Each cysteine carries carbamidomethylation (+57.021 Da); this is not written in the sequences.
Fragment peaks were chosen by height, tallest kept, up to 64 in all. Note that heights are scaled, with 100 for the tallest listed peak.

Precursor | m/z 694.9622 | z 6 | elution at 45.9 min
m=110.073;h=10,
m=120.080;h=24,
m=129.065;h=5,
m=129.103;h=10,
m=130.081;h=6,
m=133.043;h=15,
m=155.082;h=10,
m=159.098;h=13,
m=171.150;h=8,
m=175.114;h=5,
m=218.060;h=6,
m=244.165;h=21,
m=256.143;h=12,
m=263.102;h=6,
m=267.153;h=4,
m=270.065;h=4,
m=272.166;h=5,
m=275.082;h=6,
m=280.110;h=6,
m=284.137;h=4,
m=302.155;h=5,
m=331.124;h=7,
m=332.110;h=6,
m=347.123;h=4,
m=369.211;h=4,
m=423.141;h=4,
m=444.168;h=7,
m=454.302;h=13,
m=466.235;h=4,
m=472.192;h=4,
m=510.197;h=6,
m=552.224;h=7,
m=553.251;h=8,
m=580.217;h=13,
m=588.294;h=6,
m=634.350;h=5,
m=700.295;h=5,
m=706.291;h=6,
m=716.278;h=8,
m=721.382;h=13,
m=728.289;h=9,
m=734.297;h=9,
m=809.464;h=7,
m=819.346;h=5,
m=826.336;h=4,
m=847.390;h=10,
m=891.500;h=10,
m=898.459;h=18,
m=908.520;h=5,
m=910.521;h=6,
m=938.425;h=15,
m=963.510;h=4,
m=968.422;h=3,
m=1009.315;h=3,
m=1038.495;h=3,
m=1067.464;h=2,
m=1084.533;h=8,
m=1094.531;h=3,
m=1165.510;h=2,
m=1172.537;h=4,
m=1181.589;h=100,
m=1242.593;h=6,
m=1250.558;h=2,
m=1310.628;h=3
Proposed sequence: TNCGFPGITSDQCFDNGCCFDSSVTGVPWCFHPLPK (about even, 60%)
Precursor neutral mass: 4163.730 Da
Peak assignments: 244.165: y2; 454.302: y4; 898.459: y7; 1084.533: y8; 1181.589: y9; 580.217: b5; 734.297: b7; 129.103: y1-H2O; 716.278: b7-H2O; 552.224: a5; 155.082: int(PG); 218.060: int(CG); 256.143: int(PW-CO); 263.102: int(FD); 275.082: int(NC); 284.137: int(PW); 331.124: int(SDQ); 369.211: int(PGIT); 444.168: int(PWC); 110.073: immonium H; 120.080: immonium F; 133.043: immonium C(cam)

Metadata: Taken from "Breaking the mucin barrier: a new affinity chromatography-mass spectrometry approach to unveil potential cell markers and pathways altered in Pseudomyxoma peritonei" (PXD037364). The study covers Homo sapiens and Trypanosoma cruzi cruzi. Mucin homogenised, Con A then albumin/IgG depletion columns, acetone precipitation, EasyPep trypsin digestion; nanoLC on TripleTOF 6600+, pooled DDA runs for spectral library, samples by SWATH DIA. The proteins were cleaved with trypsin. Spectra from TripleTOF 6600.